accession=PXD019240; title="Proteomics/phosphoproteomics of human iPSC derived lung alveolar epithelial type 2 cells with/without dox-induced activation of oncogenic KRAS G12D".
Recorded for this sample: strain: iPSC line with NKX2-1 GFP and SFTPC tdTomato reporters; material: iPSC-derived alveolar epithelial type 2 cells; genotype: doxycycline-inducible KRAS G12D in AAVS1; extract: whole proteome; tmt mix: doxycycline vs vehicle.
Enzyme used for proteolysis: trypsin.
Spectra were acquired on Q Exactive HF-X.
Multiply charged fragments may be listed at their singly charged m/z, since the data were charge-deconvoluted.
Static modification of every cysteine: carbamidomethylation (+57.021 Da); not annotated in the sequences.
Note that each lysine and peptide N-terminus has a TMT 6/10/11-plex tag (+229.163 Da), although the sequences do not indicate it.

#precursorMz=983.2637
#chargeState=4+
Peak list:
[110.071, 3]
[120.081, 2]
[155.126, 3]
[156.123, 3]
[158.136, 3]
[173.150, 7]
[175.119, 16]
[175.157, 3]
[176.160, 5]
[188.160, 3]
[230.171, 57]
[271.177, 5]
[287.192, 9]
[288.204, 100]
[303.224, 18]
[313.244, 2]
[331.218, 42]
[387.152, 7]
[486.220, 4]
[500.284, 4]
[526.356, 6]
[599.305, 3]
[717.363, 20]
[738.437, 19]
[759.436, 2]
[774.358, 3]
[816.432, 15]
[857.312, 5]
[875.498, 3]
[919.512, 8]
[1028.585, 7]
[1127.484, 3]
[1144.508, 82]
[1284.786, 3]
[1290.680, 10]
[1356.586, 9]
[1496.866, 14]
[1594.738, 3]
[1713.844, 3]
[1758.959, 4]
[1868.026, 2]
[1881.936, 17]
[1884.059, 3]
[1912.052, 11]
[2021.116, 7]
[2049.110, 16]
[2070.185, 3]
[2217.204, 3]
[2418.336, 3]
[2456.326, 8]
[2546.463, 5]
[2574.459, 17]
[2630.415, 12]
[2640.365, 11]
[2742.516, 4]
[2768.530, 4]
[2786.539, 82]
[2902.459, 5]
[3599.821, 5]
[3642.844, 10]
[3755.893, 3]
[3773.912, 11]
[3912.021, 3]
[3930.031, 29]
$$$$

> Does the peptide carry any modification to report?
No, none to report.

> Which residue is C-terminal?
That is arginine (R).

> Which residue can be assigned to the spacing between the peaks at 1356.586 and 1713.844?
The gap amounts to 357.258; the matching residue is lysine (K) with a TMT 6/10/11-plex tag at residue mass 357.258.

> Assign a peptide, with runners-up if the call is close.
  TPSSDVLVFDYTKHPAKPDPSGECNPDLR [0.99]

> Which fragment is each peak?
mz,ion
110.07,immonium H
120.08,immonium F
175.12,y1
230.17,whole tag
271.18,y2-NH3
288.20,y2
303.22,a1
331.22,b1
387.15,int(PSSD)
486.22,int(PSSDV)
500.28,y4
526.36,int(PAK)
599.31,int(PSSDVL)
717.36,b5
738.44,int(PAKPD)
759.44,int(YTKH)
774.36,y6
816.43,b6
1028.59,b8
1127.48,y10-NH3
1144.51,y10
1290.68,b10
1356.59,y12
1713.84,y13
1881.94,y15
1884.06,a13
1912.05,b13
2021.12,a14
2049.11,b14
2217.20,b16
2546.46,a17
2574.46,b17
2640.37,y19
2768.53,b19-H2O
2786.54,b19
2902.46,y21
3599.82,y28
3642.84,b27
3930.03,p

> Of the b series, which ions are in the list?
b1, b5, b6, b8, b10, b13, b14, b16, b17, b19 and b27.

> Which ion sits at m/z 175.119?
You are looking at y1 at m/z 175.119, which corresponds to the last residue (R), charge 1+.